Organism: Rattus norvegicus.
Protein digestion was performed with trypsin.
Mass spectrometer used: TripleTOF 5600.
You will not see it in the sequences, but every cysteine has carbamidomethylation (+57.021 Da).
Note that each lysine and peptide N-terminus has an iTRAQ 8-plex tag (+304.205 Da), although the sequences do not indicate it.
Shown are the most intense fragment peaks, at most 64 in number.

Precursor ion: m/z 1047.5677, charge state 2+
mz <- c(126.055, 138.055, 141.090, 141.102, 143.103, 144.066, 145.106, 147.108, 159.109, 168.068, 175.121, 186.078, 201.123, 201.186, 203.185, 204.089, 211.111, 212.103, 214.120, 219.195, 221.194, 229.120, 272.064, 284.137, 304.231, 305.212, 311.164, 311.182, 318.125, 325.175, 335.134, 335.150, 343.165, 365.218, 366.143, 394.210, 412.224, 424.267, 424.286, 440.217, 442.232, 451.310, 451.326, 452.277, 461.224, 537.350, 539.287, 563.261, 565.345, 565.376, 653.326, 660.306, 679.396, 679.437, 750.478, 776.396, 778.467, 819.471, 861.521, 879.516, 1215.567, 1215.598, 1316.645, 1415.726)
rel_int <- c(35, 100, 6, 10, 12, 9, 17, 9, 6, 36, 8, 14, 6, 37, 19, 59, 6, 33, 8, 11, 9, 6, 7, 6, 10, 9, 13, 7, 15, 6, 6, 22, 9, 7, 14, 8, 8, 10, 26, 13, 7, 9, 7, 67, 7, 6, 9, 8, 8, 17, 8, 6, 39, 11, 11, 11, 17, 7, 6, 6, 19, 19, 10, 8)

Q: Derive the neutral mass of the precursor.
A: Neutral mass: 2093.121 Da; formula: (m/z − 1.00728) × 2.

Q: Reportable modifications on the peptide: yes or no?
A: Negative.

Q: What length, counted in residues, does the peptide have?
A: Its length is 15 residues.

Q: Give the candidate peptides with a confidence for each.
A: FLNVTPNVEVNVECR - confident

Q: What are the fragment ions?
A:
175.121  y1
305.212  whole tag
318.125  y2-NH3
335.150  y2
424.286  a1
452.277  b1
563.261  y4
565.376  b2
653.326  int(PNVEVN)
679.396  b3
750.478  a4
778.467  b4
861.521  b5-H2O
879.516  b5
1215.567  y10
1316.645  y11

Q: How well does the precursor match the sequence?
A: Theoretical m/z = 1047.5514, thus error = +15.6 ppm.